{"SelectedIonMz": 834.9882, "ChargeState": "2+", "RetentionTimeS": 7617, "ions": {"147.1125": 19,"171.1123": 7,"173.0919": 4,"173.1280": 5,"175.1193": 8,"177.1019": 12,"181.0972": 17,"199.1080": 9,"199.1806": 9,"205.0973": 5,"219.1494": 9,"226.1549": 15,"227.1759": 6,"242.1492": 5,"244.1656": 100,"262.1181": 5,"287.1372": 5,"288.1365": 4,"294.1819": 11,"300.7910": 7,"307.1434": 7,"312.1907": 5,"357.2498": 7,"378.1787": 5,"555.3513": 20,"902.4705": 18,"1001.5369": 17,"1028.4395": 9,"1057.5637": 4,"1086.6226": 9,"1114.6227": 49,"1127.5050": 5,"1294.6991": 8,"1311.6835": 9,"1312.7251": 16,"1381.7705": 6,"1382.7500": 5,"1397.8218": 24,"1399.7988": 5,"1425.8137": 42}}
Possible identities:
* FREILQDVLPTLPK (fairly confident)
Mods: none; Mass error: +0.5 ppm; Backbone bonds with an ion: 6 of 13; Protein match: SEC14-like lipid binding 4 (Sec14l4, D3ZUU8); Residues: 19-32
Peak identities: 147.1125 [y1], 171.1123 [internal PT-CO], 181.0972 [internal PT-H2O], 199.1080 [internal PT], 199.1806 [internal IL-CO], 226.1549 [y2-H2O], 227.1759 [internal IL], 242.1492 [internal LQ], 244.1656 [y2], 294.1819 [internal LPT-H2O], 312.1907 [internal LPT], 357.2498 [y3], 555.3513 [y5], 902.4705 [b7], 1001.5369 [b8], 1086.6226 [a9], 1114.6227 [b9], 1294.6991 [b11-H2O], 1312.7251 [b11], 1397.8218 [a12], 1425.8137 [b12]

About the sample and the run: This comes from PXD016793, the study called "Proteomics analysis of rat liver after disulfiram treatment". organism=Rattus norvegicus. Conditions of this sample: strain: Sprague-Dawley; material: liver; treatment: none (standard diet alone); dose: 0 mg/kg body weight; medium: standard diet; time: 12 weeks. The proteins had been digested by trypsin. Instrument: Q Exactive (fragmentation by HCD).